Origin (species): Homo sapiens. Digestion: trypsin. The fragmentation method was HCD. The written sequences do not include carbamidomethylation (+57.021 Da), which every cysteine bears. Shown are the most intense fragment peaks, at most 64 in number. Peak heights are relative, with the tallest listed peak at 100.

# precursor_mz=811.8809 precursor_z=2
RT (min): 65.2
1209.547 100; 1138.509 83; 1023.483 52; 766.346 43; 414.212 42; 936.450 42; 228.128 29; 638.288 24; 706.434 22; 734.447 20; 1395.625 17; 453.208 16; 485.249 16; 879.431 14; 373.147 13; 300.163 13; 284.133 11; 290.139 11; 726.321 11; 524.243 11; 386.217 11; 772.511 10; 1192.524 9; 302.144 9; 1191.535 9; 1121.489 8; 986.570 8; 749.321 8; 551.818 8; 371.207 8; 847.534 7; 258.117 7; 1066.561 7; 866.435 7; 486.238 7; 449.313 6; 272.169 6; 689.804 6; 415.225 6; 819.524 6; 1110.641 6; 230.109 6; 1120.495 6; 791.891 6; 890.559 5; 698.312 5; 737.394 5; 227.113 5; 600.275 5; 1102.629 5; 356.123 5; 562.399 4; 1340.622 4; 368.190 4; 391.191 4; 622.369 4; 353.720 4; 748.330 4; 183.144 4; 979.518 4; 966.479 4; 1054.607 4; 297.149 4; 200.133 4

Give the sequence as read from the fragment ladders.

The neutral mass is 1621.747 Da for the 2+ precursor at m/z 811.8809.

y fragments, read from the C-terminus, starting with one water and one proton (19.018):
y? 453.208: +434.190 = an open gap
y? 524.243: +71.035 = A
y? 638.288: +114.045 = N
y? 766.346: +128.058 = Q
y? 879.431: +113.085 = L/I
y? 936.450: +57.019 = G
y? 1023.483: +87.033 = S
y? 1138.509: +115.026 = D
y? 1209.547: +71.038 = A
y? 1395.625: +186.078 = W
Between the last y ion and the whole peptide (MH+): 227.13 = a gap that could be A + R, or L/I + N, or Q + V

b series, N-terminal end first, starting from the mass of a proton (1.007):
b? 414.212: +413.205 = an open gap
b? 485.249: +71.037 = A
b? 600.275: +115.026 = D

Sequence with mass gaps: {227.13}WADSGLQNA{434.190}. L stands for leucine or isoleucine, which have the same mass.

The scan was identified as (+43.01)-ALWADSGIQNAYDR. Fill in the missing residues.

(+43.01)-AL accounts for the 227.13 gap (calc. 227.127).
YDR accounts for the 434.190 gap (calc. 434.191).
Peptide mass: 1621.748 Da (calculated).

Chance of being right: 0.99
Annotation:
m/z 453.21: y3
m/z 524.24: y4
m/z 638.29: y5
m/z 766.35: y6
m/z 879.43: y7
m/z 936.45: y8
m/z 1023.48: y9
m/z 1138.51: y10
m/z 1209.55: y11
m/z 1395.63: y12
m/z 698.31: y12++
m/z 414.21: b3
m/z 485.25: b4
m/z 600.28: b5
m/z 748.33: y6-H2O
m/z 749.32: y6-NH3
m/z 1120.50: y10-H2O
m/z 1121.49: y10-NH3
m/z 1191.54: y11-H2O
m/z 1192.52: y11-NH3
m/z 689.80: y12-NH3++
m/z 726.32: b7-H2O
m/z 386.22: a3
m/z 371.21: internal LWA
m/z 373.15: internal WAD